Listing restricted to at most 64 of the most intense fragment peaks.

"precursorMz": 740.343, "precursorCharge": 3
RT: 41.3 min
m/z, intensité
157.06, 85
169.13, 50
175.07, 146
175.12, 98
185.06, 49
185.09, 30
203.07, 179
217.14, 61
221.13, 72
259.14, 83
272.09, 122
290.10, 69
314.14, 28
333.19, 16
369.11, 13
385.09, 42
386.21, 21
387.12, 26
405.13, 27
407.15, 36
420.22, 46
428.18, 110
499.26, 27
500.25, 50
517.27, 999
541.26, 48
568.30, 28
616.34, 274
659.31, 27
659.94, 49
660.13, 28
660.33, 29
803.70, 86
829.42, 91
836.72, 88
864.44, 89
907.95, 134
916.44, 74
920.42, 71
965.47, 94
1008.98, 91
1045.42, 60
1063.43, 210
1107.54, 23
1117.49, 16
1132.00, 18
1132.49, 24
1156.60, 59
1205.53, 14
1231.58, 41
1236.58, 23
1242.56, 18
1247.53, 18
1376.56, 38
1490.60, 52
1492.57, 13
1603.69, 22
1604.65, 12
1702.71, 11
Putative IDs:
  DSSDSADGRATPSENLVPSSAR | 0.99
Chemical formula: C87H143N29O39
Calculated monoisotopic mass: 2218.0098 Da
Explained intensity: 74%
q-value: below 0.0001
From protein: Cleavage and polyadenylation specificity factor subunit 7 (Cpsf7, Q8BTV2)
Precursor neutral mass: 2218.007 Da
Ion assignments:
* 175.07 = a2
* 175.12 = y1
* 185.06 = b2-H2O
* 185.09 = int(PS)
* 203.07 = b2
* 259.14 = y5++
* 272.09 = b3-H2O
* 290.10 = b3
* 314.14 = int(PSE)
* 333.19 = y3
* 386.21 = int(GRAT)
* 387.12 = b4-H2O
* 405.13 = b4
* 420.22 = y4
* 428.18 = int(PSEN)
* 499.26 = y5-H2O
* 500.25 = y5-NH3
* 517.27 = y5
* 541.26 = int(PSENL)
* 616.34 = y6
* 864.44 = y17++
* 907.95 = y18++
* 965.47 = y19++
* 1008.98 = y20++
* 1045.42 = b11-H2O
* 1063.43 = b11
* 1156.60 = y11
* 1247.53 = b13
* 1376.56 = b14
* 1490.60 = b15
* 1603.69 = b16

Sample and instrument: The sample was taken from Mus musculus. Experimental condition: material: nuclear extract; extract: GFP-trap immunoprecipitate. Protease: trypsin. Note that the data were acquired on Q Exactive HF-X with HCD fragmentation.